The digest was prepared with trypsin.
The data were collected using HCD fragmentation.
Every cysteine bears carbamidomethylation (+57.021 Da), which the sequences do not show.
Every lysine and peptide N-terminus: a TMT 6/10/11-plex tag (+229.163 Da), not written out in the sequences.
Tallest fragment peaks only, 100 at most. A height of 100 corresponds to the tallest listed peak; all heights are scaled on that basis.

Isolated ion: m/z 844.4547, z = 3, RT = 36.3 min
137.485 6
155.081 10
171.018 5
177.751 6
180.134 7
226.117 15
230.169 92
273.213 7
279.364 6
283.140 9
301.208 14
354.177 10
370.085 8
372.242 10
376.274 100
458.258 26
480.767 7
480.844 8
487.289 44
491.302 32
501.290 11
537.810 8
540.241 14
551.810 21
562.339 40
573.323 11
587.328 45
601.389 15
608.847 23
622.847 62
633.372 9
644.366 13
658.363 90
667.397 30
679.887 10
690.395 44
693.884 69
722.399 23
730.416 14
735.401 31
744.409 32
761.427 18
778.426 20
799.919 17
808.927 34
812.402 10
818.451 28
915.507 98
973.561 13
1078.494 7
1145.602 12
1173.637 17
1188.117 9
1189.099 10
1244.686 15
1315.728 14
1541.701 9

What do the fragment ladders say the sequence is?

Precursor at m/z 844.4547 and 3+, hence neutral mass 2530.342 Da.

Series: y; read from: C-terminus; start: water plus a proton (19.018):
y1 376.274: +357.256 = K(+229.16)
y2 491.302: +115.028 = D
y3 562.339: +71.037 = A
y4 633.372: +71.033 = A
y5 690.395: +57.023 = G
y6 761.427: +71.032 = A
y7 818.451: +57.024 = G
y8 915.507: +97.056 = P
y10 1145.602: +230.095 = possibly E + T, or M + V (order not shown)
Last y -> MH+ (whole peptide): 1385.75 = an open gap

The b ions, taken from the N-terminus, build up from a proton (1.007):
b1 301.208: +300.201 = A with the terminal +229.16
b2 372.242: +71.034 = A
b3 501.290: +129.048 = E
b5 973.561: +472.271 = possibly D + K(+229.16) (order not shown)
b7 1173.637: +200.076 = possibly A + E (order not shown)
b8 1244.686: +71.049 = A
b9 1315.728: +71.042 = A

The complement of y 1145.602 lies 71.03 from b 1315.728: A

These steps get as far as AAE{472.271}{200.076}AAA{230.095}PGAGAADK, leaving the gaps open.

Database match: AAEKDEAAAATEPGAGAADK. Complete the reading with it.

Gap 472.271 -> K[TMT6plex]D (472.285)
Gap 200.076 -> EA (200.080)
Gap 230.095 -> TE (230.090)
The peptide's calculated mass is 2530.348 Da.

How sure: firm, 99%
Identified fragments: 376.274 -> y1, 915.507 -> y8, 230.169 -> cleaved tag, 658.363 -> b9^2+, 693.884 -> b10^2+, 622.847 -> b8^2+, 587.328 -> b7^2+, 487.289 -> b5^2+, 690.395 -> y5, 562.339 -> y3, 808.927 -> b12^2+, 491.302 -> y2, 744.409 -> b11^2+, 735.401 -> b11-H2O^2+, 818.451 -> y7, 458.258 -> y8^2+, 551.810 -> b6^2+, 761.427 -> y6, 799.919 -> b12-H2O^2+, 1173.637 -> b7, 1244.686 -> b8, 226.117 -> internal PGA, 1315.728 -> b9, 301.208 -> b1, 973.561 -> b5, 1145.602 -> y10, 501.290 -> b3, 372.242 -> b2, 354.177 -> internal PGAGA, 155.081 -> internal PG, 283.140 -> internal PGAG, 633.372 -> y4, 273.213 -> a1